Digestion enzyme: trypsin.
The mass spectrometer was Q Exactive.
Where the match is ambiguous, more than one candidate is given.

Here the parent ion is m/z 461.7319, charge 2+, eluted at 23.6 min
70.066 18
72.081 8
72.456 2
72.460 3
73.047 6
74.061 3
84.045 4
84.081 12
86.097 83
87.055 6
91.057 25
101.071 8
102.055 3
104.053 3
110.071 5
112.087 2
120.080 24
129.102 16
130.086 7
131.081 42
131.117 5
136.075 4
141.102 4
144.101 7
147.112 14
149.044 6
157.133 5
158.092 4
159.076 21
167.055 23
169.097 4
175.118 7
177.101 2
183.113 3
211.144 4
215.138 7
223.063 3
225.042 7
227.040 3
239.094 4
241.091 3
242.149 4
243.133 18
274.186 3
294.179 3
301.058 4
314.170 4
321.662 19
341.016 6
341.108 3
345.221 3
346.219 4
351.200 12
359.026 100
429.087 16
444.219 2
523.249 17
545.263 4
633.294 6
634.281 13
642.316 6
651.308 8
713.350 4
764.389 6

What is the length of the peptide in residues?
Number of residues: 9.

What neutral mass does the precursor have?
From (m/z − 1.00728) × 2 we get 921.449 Da.

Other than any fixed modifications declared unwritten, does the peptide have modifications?
No modification to report.

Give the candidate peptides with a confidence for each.
* SALQGDGFK (confidence 0.99)

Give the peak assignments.
84.045 = imm(Q-NH3), 84.081 = imm(K-NH3), 86.097 = imm(L/I), 101.071 = imm(Q), 120.080 = imm(F), 129.102 = y1-H2O, 130.086 = y1-NH3, 131.081 = a2, 147.112 = y1, 159.076 = b2, 294.179 = y2, 351.200 = y3, 523.249 = y5, 633.294 = y6-H2O, 634.281 = y6-NH3, 651.308 = y6, 764.389 = y7

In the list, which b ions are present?
b2.